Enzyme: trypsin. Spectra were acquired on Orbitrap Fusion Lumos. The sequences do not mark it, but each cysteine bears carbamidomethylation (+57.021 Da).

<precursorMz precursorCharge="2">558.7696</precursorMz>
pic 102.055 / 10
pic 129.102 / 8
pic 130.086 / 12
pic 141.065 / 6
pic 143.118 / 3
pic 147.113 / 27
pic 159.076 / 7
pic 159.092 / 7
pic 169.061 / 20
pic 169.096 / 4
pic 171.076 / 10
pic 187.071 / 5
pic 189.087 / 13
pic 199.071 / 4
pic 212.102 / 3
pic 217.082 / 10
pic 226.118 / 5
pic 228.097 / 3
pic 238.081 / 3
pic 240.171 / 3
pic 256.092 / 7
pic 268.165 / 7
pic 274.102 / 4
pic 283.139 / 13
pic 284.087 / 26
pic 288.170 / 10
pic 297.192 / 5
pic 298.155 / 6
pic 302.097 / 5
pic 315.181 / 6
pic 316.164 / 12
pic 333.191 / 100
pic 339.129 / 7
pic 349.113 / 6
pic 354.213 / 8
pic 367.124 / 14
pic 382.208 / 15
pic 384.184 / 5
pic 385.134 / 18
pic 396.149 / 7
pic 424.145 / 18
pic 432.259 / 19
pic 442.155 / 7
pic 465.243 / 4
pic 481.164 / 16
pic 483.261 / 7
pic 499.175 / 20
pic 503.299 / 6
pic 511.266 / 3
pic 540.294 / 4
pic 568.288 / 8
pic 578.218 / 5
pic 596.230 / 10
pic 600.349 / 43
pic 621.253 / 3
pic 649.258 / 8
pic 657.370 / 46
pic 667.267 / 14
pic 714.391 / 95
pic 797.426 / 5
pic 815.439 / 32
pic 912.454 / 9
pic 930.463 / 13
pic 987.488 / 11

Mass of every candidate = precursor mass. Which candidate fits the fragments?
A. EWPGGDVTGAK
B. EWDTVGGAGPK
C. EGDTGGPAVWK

Which one? C, EGDTGGPAVWK. The b and y ions that match come to 2 for A, 2 for B and 12 for C.

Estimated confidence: 99%
Ions assigned:
ion	m/z
a1	102.055
y1-H2O	129.102
y1-NH3	130.086
y1	147.113
a2	159.076
W immonium	159.092
b2-H2O	169.061
internal PA	169.096
b2	187.071
internal DT-CO	189.087
internal DT-H2O	199.071
internal GGP	212.102
internal DT	217.082
internal GPA	226.118
internal PAV	268.165
a3	274.102
internal GGPA	283.139
b3-H2O	284.087
b3	302.097
y2-H2O	315.181
y2-NH3	316.164
y2	333.191
b4-H2O	385.134
y3	432.259
b5-H2O	442.155
b6-H2O	499.175
y4	503.299
b7-H2O	596.230
y5	600.349
y6	657.370
b8-H2O	667.267
y7	714.391
y8-H2O	797.426
y8	815.439
y9-H2O	912.454
y9	930.463
y10	987.488